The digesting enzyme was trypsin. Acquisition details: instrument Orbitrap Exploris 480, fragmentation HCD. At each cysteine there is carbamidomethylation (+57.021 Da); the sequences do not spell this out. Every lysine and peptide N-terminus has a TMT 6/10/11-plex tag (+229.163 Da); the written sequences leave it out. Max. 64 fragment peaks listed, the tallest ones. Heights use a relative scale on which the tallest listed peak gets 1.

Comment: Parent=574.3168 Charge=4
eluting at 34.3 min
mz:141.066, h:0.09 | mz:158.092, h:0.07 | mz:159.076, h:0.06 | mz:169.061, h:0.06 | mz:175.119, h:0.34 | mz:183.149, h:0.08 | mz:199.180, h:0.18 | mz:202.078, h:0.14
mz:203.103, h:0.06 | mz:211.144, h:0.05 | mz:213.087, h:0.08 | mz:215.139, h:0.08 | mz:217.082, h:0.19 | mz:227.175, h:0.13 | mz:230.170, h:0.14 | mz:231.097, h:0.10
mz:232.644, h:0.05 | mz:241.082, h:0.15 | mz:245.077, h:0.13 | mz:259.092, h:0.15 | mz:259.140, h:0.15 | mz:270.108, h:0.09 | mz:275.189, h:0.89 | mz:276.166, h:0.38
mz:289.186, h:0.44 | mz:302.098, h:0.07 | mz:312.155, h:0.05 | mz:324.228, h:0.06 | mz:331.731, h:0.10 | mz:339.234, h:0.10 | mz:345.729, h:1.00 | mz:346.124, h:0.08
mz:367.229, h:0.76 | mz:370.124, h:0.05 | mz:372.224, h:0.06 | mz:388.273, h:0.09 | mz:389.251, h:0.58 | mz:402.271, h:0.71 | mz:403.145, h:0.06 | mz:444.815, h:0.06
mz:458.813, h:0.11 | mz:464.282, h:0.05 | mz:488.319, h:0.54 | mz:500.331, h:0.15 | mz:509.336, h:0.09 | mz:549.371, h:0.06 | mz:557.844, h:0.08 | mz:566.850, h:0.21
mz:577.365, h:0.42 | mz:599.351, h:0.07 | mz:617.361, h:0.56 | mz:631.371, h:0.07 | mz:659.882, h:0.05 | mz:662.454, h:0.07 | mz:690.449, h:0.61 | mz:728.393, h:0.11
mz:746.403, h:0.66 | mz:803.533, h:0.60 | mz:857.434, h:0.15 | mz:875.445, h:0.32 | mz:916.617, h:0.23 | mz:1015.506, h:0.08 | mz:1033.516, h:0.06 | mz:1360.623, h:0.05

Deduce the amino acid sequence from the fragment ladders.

For the precursor at m/z 574.3168 in charge state 4+, the neutral mass is 2293.238 Da.

Start at 19.018 (water plus a proton) and follow the y series from the C-terminus:
y1 175.119: +156.101 = R
y2 276.166: +101.047 = T
y3 389.251: +113.085 = L/I
y4 488.319: +99.068 = V
y5 617.361: +129.042 = E
y6 746.403: +129.042 = E
y7 875.445: +129.042 = E
y9 1033.516: +158.071 = possibly A + S, or G + T
Step from the last y ion to MH+: 1260.73 = an open gap

b-ion ladder, read starting at the N-terminus, from a single proton (1.007):
b1 367.229: +366.222 = H with the terminal +229.16
b2 464.282: +97.053 = P
b3 577.365: +113.083 = L/I
b4 690.449: +113.084 = L/I
b5 803.533: +113.084 = L/I
b6 916.617: +113.084 = L/I

The complement of y 1033.516 lies 345.12 from b 916.617: an open gap

Putting the steps together: HPLLLL{345.12}{158.071}EEEVLTR. This is not a full sequence. Leu and Ile weigh the same, so both are written L.

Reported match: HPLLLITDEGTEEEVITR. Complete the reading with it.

TDE weighs 345.117, for the gap of 345.12.
GT weighs 158.069, for the gap of 158.071.
The peptide's calculated mass is 2293.237 Da.

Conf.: very strong
Assignments: {"141.066": "GT-H2O internal", "158.092": "y1-NH3+", "159.076": "GT internal", "175.119": "y1+", "183.149": "PL-CO internal", "199.180": "LL-CO internal", "203.103": "TE-CO internal", "211.144": "PL internal", "213.087": "TE-H2O internal", "215.139": "IT internal", "217.082": "TD internal", "227.175": "LL internal", "230.170": "intact tag", "231.097": "TE internal", "232.644": "b2++", "241.082": "EE-H2O internal", "245.077": "DE internal", "259.092": "EE internal", "259.140": "y2-NH3+", "276.166": "y2+", "289.186": "b3++", "302.098": "DEG internal", "324.228": "PLL internal", "339.234": "a1+", "345.729": "b4++", "346.124": "TDE internal", "367.229": "b1+", "372.224": "y3-NH3+", "389.251": "y3+", "402.271": "b5++", "403.145": "TDEG internal", "458.813": "b6++", "464.282": "b2+", "488.319": "y4+", "500.331": "b7-H2O++", "509.336": "b7++", "549.371": "a3+", "557.844": "b8-H2O++", "566.850": "b8++", "577.365": "b3+", "599.351": "y5-H2O+", "617.361": "y5+", "631.371": "b9++", "659.882": "b10++", "662.454": "a4+", "690.449": "b4+", "728.393": "y6-H2O+", "746.403": "y6+", "803.533": "b5+", "857.434": "y7-H2O+", "875.445": "y7+", "916.617": "b6+", "1015.506": "y9-H2O+", "1033.516": "y9+", "1360.623": "y12-H2O+"}